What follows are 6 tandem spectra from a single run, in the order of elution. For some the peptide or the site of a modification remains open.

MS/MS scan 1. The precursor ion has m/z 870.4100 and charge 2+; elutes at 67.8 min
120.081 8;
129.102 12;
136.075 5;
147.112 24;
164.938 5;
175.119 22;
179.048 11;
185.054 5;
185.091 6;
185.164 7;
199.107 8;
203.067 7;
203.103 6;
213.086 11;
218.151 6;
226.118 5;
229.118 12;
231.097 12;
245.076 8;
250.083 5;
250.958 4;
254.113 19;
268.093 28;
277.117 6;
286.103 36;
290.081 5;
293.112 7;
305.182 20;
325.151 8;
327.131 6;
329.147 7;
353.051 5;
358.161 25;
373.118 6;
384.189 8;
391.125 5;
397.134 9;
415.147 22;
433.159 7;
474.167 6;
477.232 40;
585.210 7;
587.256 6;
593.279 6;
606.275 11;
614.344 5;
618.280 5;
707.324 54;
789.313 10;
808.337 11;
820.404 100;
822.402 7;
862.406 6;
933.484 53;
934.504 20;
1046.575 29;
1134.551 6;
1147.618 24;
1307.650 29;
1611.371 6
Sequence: N(+0.98)STEC(+57.02)TLILTEGDSAK (99%)
Assigned peaks:
129.102 → y1-H2O
147.112 → y1
185.054 → b2-H2O
203.067 → b2
203.103 → int TE-CO
213.086 → int TE-H2O
218.151 → y2
231.097 → int TE
286.103 → b3-H2O
290.081 → int EC(+57.02)
305.182 → y3
415.147 → b4-H2O
433.159 → b4
477.232 → y5
606.275 → y6
707.324 → y7
789.313 → b7-H2O
820.404 → y8
933.484 → y9
1046.575 → y10
1134.551 → b10
1147.618 → y11
1307.650 → y12

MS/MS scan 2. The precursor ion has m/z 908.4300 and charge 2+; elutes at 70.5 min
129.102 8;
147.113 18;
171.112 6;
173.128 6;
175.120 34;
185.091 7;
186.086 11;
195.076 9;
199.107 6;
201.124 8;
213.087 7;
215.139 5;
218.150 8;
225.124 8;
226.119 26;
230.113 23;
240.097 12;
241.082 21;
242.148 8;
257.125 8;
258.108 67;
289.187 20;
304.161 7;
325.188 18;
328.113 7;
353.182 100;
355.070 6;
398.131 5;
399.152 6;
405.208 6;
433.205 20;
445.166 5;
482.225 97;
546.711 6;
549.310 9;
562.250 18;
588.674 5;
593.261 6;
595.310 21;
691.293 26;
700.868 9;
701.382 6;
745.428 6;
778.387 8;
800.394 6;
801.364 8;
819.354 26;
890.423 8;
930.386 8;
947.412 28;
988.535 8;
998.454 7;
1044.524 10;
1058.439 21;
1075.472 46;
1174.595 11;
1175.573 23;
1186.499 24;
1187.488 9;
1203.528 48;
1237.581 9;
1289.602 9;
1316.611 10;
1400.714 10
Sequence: QLQELQQQQEEEER with an M+1 precursor (85%); another sequence or form (15%)
Assigned peaks:
175.120 → y1
225.124 → b2-NH3
230.113 → int QE-CO
240.097 → int QE-H2O
242.148 → b2
257.125 → int QQ
258.108 → int QE
304.161 → y2
353.182 → b3-NH3
433.205 → y3
482.225 → b4-NH3
562.250 → y4
593.261 → y9-H2O²⁺
595.310 → b5-NH3
691.293 → y5
819.354 → y6
930.386 → y7-NH3
947.412 → y7
1058.439 → y8-NH3
1075.472 → y8
1186.499 → y9-NH3
1203.528 → y9
1316.611 → y10

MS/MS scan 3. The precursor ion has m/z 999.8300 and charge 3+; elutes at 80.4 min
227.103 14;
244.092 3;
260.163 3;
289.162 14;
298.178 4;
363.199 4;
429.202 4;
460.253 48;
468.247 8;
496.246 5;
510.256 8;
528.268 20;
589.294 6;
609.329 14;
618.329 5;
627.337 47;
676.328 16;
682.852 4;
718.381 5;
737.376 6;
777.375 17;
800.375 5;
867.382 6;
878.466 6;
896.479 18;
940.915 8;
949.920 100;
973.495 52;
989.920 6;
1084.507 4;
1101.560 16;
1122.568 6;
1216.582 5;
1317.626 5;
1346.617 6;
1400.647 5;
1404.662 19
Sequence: TPETVVPTAPELQASASTDQPVTSEPTSR with an M+1 precursor (80%); TPETVVPTAPELQ(+0.98)ASASTDQPVTSEPTSR (5%)
The 1 Da shift has two readings: isotope or deamidation.
Assigned peaks, assuming the first:
227.103 → int PE
244.092 → int DQ
298.178 → int VPT
363.199 → y3
429.202 → b4
460.253 → y4
468.247 → int PELQ
510.256 → b5-H2O
528.268 → b5
589.294 → y5
609.329 → b6-H2O
627.337 → b6
676.328 → y6
777.375 → y7
878.466 → b9-H2O
896.479 → b9
973.495 → y9
1101.560 → y10
1122.568 → b11
1216.582 → y11
1317.626 → y12
1404.662 → y13

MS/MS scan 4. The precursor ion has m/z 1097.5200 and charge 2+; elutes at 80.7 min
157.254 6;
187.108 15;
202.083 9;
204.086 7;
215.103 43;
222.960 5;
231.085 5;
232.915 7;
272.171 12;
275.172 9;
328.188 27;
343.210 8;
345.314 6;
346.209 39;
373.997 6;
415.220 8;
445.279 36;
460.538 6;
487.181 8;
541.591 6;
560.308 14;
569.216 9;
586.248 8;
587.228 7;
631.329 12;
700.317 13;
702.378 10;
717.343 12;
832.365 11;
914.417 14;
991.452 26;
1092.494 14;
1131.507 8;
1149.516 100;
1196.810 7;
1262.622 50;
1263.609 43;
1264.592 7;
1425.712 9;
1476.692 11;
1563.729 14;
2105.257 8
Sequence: DVISNTSDVIGTC(+57.02)EAADVAQK with an M+1 precursor (90%)
Assigned peaks:
187.108 → a2
202.083 → int SN
215.103 → b2
275.172 → y2
328.188 → b3
346.209 → y3
415.220 → b4
445.279 → y4
560.308 → y5
631.329 → y6
700.317 → b7-NH3
702.378 → y7
717.343 → b7
832.365 → b8
914.417 → b9-NH3
991.452 → y9
1092.494 → y10
1131.507 → y11-H2O
1149.516 → y11
1262.622 → y12
1476.692 → y14
1563.729 → y15

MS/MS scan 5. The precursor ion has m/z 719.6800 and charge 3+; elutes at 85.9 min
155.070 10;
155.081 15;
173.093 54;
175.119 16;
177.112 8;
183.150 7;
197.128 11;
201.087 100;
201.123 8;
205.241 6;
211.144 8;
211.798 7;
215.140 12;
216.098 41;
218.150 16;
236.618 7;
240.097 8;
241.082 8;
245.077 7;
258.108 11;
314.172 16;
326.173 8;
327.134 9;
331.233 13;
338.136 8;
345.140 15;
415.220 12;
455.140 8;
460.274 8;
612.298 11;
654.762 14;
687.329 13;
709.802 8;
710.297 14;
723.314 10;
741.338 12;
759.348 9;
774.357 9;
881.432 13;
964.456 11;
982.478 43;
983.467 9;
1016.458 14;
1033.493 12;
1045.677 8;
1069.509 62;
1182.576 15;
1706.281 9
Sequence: AELTSQESQISTYEEELAK with an M+1 precursor (90%)
Assigned peaks:
173.093 → a2
197.128 → int LT-H2O
201.087 → b2
201.123 → y2-NH3
215.140 → int LT
216.098 → int SQ
218.150 → y2
240.097 → int QE-H2O
258.108 → int QE
314.172 → b3
331.233 → y3
345.140 → int SQE
415.220 → b4
460.274 → y4
612.298 → b6-H2O
741.338 → b7-H2O
759.348 → b7
881.432 → y7
964.456 → y8-H2O
982.478 → y8
1069.509 → y9
1182.576 → y10

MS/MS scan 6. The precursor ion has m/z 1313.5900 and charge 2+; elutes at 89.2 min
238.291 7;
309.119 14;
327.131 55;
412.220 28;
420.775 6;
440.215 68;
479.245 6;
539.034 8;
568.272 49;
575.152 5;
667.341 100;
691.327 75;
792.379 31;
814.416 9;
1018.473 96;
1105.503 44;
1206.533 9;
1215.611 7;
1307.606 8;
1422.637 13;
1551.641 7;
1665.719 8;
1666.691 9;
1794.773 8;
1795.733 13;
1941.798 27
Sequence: Q(+0.98)SQIQVFEDGADTTSPETPDSSASK (80%); QSQIQVFEDGADTTSPETPDSSASK with an M+1 precursor (5%); another sequence or form (15%)
Assigned peaks, assuming the first:
327.131 → b3-H2O
440.215 → b4-H2O
479.245 → y5
568.272 → b5-H2O
667.341 → b6-H2O
691.327 → y7
792.379 → y8
814.416 → b7-H2O
1018.473 → y10
1105.503 → y11
1206.533 → y12
1307.606 → y13
1422.637 → y14
1665.719 → y17
1794.773 → y18
1941.798 → y19

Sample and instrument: Sample from Homo sapiens. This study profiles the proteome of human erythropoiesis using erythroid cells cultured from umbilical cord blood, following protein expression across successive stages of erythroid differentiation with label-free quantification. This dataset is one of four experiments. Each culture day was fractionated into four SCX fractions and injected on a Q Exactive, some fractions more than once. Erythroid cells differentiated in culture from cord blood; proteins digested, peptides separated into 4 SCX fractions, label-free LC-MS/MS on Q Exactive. Sample conditions: material: erythroid cells differentiated from umbilical cord blood; fraction: SCX fraction 1; method: label-free, Q Exactive. Digestion: trypsin. Precursors were fragmented using HCD.